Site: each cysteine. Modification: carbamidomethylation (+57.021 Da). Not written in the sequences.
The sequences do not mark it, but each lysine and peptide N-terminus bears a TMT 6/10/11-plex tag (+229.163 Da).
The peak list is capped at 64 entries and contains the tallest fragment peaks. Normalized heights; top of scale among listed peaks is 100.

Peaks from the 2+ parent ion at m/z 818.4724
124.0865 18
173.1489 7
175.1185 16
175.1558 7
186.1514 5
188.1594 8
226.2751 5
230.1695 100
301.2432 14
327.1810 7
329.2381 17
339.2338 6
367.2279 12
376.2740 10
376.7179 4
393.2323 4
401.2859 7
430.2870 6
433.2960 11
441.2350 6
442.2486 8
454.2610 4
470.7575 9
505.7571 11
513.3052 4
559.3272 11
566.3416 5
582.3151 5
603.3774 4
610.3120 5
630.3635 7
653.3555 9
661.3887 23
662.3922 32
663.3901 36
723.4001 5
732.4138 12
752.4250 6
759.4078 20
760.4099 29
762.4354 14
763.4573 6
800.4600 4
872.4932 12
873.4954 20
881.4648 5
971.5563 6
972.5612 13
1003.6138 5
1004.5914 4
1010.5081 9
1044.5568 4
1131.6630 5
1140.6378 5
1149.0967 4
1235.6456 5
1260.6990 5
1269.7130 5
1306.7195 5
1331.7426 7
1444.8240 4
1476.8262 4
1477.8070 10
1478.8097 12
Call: HENIIGINDIIR
Match confidence: highly likely, 90%
Mods: only the fixed ones
Chemical formula: C69[13C]4H123N20[15N]O21
Calculated mass: 1634.9307 Da
Mass error: -0.3 ppm
Intensity explained: 25%
Source protein: Mitogen-activated protein kinase 1 (MAPK1, P28482)
Observed mass: 1634.930 Da
Labelled peaks:
- y1, 175.1185
- tag ion, 230.1695
- a1, 339.2338
- b1, 367.2279
- y3, 401.2859
- a3, 582.3151
- b3, 610.3120
- b4, 723.4001
- y7, 800.4600
- b9, 1235.6456
- y11, 1269.7130

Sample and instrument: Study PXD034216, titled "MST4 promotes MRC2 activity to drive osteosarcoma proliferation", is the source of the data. Sample species: Homo sapiens. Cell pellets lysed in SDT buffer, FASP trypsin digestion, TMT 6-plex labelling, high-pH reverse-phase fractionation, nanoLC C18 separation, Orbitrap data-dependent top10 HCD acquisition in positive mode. Sample details: strain: SaOS-2; material: osteosarcoma cells; tmt mix: MST4 overexpression and empty vector control, three replicates each. The protease here was trypsin. Setup: Orbitrap Fusion, HCD.